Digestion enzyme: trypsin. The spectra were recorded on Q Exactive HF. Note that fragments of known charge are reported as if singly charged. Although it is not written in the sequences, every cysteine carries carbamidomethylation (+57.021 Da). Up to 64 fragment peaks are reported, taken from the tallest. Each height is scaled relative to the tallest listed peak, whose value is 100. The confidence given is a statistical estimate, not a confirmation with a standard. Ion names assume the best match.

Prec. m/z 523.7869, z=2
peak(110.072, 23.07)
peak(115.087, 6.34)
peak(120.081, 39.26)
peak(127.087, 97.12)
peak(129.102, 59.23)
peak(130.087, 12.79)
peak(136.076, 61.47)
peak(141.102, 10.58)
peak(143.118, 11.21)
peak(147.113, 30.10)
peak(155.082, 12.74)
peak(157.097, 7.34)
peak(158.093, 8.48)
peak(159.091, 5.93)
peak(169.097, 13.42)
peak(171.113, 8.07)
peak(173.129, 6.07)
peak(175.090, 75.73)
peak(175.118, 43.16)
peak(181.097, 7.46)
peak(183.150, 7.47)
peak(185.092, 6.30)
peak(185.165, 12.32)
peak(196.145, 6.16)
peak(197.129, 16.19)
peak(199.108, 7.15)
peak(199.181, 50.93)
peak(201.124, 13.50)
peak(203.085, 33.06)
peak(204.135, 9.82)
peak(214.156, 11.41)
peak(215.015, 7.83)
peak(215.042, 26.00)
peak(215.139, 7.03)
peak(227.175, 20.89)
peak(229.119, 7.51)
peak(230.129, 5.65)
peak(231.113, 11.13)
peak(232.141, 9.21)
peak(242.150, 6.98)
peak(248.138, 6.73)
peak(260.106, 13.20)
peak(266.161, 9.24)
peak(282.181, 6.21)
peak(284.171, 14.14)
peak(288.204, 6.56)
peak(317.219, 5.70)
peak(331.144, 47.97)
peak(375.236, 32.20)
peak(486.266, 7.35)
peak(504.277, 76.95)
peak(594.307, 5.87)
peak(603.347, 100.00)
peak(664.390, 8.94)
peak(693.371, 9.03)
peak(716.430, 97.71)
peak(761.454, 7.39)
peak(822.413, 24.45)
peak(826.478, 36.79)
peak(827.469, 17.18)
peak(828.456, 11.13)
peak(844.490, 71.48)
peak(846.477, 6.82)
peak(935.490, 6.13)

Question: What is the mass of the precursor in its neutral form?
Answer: The expression (m/z − 1.00728) × 2 evaluates to 1045.559 Da.

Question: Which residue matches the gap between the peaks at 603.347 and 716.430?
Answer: They sit 113.083 apart, and that matches leucine or isoleucine (L/I) (residue mass 113.084).

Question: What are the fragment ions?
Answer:
y5 603.35
y6 716.43
y4 504.28
a2 175.09
y7 844.49
b3 331.14
y1 175.12
y7-H2O 826.48
b2 203.09
y3 375.24
y7-NH3 827.47
int(SI) 201.12
int(MQ) 260.11
int(QL-CO) 214.16
y1-NH3 158.09
int(VE) 229.12
y4-H2O 486.27
int(QL) 242.15
y2 288.20
int(SI-CO) 173.13

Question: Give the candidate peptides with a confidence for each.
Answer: AMQLVESIR
Confidence: confident

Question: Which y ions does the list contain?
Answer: y1, y2, y3, y4, y5, y6 and y7.

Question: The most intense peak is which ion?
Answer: m/z 603.347 is due to y5, that is, the last 5 residues (VESIR), charge 1+.

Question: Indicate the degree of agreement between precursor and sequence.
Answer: The expected m/z is 523.7868, making the error +0.2 ppm.